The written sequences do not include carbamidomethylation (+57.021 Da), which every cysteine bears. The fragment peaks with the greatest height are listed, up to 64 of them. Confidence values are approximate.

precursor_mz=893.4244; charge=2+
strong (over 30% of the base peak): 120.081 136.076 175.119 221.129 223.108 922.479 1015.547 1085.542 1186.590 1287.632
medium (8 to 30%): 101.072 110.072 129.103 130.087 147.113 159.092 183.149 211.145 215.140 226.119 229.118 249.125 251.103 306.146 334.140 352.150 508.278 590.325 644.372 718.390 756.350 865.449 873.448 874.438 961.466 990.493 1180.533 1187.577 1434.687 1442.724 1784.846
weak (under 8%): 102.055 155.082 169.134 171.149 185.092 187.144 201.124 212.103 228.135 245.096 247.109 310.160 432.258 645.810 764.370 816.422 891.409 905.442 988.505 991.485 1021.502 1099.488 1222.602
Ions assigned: y1 (175.119), y4 (432.258), y6 (590.325), y7 (718.390), y8 (865.449), y9 (922.479), y10 (1085.542), y11 (1186.590), y12 (1287.632), y13 (1434.687), b2 (251.103), b3 (352.150), y9-17 (905.442), b3-18 (334.140), a2 (223.108), int(TF-28) (221.129), int(TF) (249.125), imm Q (101.072), imm F (120.081), imm Y (136.076)
Match: SYTFTTYGFQSASGIR (99%)
Theoretical neutral mass: 1784.8370 Da | Precursor mass error: -1.5 ppm | Intensity explained: 56% | Cleavages seen: 11 of 15 | From protein: Sedlin (Tb09.160.1260, Q38FR0) | Neutral mass: 1784.834 Da | Residues the ladder does not order: S1-Y2, S11-A12, S13-I15

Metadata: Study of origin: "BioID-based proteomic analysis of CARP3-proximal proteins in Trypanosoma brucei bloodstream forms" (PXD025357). Taxonomy: Trypanosoma brucei. Conditions of this sample: material: cells; time: bloodstream form. Digestion protease: trypsin. Instrument | Q Exactive. The software merged each recognised isotope cluster into one peak at charge 1.